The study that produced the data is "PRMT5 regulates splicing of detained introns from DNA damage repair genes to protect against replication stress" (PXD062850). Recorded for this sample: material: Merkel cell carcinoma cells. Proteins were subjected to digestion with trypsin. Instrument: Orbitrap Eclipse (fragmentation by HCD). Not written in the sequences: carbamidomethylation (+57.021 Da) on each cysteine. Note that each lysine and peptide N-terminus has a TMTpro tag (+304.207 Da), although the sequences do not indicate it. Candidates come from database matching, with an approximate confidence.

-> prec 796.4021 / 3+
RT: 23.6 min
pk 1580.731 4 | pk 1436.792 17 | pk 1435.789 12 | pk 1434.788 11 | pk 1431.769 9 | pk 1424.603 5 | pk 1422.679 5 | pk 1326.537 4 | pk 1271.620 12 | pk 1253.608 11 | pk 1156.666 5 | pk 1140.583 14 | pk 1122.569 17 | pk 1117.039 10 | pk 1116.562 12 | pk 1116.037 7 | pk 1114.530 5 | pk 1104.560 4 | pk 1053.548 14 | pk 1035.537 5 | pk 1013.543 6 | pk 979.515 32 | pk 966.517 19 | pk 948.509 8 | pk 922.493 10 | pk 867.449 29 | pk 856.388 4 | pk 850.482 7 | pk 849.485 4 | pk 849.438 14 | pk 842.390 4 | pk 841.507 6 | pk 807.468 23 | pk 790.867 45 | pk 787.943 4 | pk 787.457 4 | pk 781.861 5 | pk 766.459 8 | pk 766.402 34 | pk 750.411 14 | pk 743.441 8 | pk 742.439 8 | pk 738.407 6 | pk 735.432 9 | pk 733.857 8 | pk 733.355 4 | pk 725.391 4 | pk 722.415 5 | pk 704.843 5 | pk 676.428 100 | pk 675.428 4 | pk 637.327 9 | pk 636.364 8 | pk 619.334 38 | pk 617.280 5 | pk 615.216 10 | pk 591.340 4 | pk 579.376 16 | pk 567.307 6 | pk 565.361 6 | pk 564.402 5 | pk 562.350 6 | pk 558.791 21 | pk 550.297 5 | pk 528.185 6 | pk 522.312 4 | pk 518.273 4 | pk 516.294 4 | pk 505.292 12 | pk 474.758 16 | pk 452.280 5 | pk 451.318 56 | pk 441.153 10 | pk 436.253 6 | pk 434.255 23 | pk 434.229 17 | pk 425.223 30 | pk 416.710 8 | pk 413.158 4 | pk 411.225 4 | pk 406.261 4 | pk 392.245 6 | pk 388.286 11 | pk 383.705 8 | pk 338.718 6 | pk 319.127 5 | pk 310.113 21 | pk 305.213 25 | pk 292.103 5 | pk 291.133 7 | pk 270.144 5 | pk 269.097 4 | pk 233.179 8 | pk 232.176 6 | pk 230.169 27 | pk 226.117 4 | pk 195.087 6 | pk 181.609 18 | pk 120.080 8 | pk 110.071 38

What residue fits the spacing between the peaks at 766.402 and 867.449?
Gap: 101.047 | Match: threonine (T) | Residue mass: 101.048

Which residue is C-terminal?
Lysine (K)

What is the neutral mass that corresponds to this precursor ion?
2386.184 Da, where the mass equals 3 times (m/z − 1.00728).

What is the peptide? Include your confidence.
EANFTVSSMHGDMPQK (prob. 99%)

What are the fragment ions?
[(676.43, "y3"), (451.32, "y1"), (790.87, "b12(2+)"), (619.33, "b3"), (110.07, "immonium H"), (766.40, "b4"), (979.52, "y6"), (867.45, "b5"), (305.21, "whole tag"), (434.26, "b1"), (807.47, "y4"), (558.79, "y7(2+)"), (310.11, "int. HGD"), (966.52, "b6"), (1122.57, "b8-H2O"), (579.38, "y2"), (849.44, "b5-H2O"), (1140.58, "b8"), (1053.55, "b7"), (505.29, "b2"), (1271.62, "b9"), (1253.61, "b9-H2O"), (441.15, "int. MHGD"), (922.49, "y5"), (120.08, "immonium F"), (948.51, "b6-H2O"), (562.35, "y2-NH3"), (195.09, "int. HG"), (338.72, "y3(2+)"), (738.41, "a4"), (704.84, "b10(2+)"), (781.86, "b12-H2O(2+)"), (1035.54, "b7-H2O"), (413.16, "int. SMHG"), (406.26, "a1"), (591.34, "a3"), (226.12, "int. PQ"), (856.39, "b13(2+)"), (1580.73, "b12"), (733.36, "b11(2+)")]